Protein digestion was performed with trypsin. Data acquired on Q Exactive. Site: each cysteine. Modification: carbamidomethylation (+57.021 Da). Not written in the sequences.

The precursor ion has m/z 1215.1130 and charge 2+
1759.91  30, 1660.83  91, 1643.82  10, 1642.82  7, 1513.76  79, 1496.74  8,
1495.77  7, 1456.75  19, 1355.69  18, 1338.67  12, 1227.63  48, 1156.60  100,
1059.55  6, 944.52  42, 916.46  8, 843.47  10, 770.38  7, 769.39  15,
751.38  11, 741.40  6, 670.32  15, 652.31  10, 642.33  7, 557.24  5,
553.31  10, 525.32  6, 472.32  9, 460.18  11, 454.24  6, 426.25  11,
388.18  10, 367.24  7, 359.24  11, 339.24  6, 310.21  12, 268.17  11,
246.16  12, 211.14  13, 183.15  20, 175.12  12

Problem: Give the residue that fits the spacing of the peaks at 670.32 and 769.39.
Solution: The difference is 99.07, which corresponds to valine (V), residue mass 99.07.

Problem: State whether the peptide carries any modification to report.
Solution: None to report.

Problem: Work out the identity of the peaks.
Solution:
1156.60 → y11+
1660.83 → y16+
1513.76 → y15+
1227.63 → y12+
944.52 → y9+
1759.91 → y17+
183.15 → int PI-CO
1456.75 → y14+
1355.69 → y13+
670.32 → b6+
769.39 → b7+
211.14 → int PI
175.12 → y1+
246.16 → y2+
310.21 → int PIV
1338.67 → y13-NH3+
359.24 → y3+
751.38 → b7-H2O+
268.17 → int GPI
460.18 → b4+
1643.82 → y16-NH3+
843.47 → y8+
652.31 → b6-H2O+
472.32 → y4+
916.46 → b8+
1496.74 → y15-NH3+
1642.82 → y16-H2O+
642.33 → a6+
367.24 → int GPIV
454.24 → int WGPI
1059.55 → y10+
741.40 → a7+
557.24 → b5+

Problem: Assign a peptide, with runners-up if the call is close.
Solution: TDWGPIVFGTQAPDTGNAEIIAR (confidence 99%)

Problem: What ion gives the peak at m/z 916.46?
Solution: The peak at m/z 916.46 comes from b8+, that is, the first 8 residues (TDWGPIVF), charge 1+.

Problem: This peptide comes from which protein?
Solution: Acyl-CoA dehydrogenase (FRAAL3561, Q0RJV6), residues 90 to 112.

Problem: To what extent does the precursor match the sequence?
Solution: Theoretical m/z = 1215.1084, thus error = +3.8 ppm.

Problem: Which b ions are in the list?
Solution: b4, b5, b6, b7 and b8.